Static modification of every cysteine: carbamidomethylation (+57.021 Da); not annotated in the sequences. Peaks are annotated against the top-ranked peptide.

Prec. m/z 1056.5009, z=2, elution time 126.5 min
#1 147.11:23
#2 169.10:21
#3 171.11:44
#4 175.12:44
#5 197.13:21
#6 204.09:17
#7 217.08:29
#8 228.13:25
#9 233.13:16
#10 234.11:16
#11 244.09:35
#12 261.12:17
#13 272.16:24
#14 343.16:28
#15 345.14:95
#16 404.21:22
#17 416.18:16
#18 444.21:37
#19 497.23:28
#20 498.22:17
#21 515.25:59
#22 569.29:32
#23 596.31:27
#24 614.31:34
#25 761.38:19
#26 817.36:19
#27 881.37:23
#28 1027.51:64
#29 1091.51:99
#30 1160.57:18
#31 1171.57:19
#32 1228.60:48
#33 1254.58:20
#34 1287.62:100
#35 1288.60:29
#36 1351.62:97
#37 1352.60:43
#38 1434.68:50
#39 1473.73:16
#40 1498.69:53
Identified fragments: 147.11 -> y1 +K; 404.21 -> y3 +EQ; 881.37 -> y7; 1091.51 -> y9 +PL; 1254.58 -> y10 +Y; 1351.62 -> y11 +P; 1498.69 -> y12 +F; 171.11 -> b2 +AV; 272.16 -> b3 +T; 515.25 -> b5 +DQ; 614.31 -> b6 +V; 761.38 -> b7 +F; 1027.51 -> y9-CH4SO; 1287.62 -> y11-CH4SO; 1434.68 -> y12-CH4SO; 497.23 -> b5-H2O; 498.22 -> b5-NH3; 596.31 -> b6-H2O; 217.08 -> TD internal; 228.13 -> QV internal; 233.13 -> PY-CO internal; 244.09 -> DQ internal; 261.12 -> PY internal; 343.16 -> DQV internal; 345.14 -> TDQ internal; 444.21 -> VTDQ internal
Top hit: AVTDQVFPYPLNM(ox)TDEQK (99%)
PTMs: oxidation on M13
Monoisotopic mass: 2110.9881 Da
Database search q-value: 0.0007
Protein's organism: Caenorhabditis elegans
Residues the ladder does not order: A1-V2, D4-Q5, P10-L11, N12-D15, E16-Q17

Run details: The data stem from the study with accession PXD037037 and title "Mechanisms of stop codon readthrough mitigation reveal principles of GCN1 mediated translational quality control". Species in the dataset: Caenorhabditis elegans and Homo sapiens. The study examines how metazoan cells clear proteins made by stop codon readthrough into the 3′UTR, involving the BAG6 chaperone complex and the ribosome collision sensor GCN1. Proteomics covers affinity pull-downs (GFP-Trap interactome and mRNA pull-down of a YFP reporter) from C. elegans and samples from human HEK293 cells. For digestion, trypsin was used. Setup: Q Exactive HF, HCD.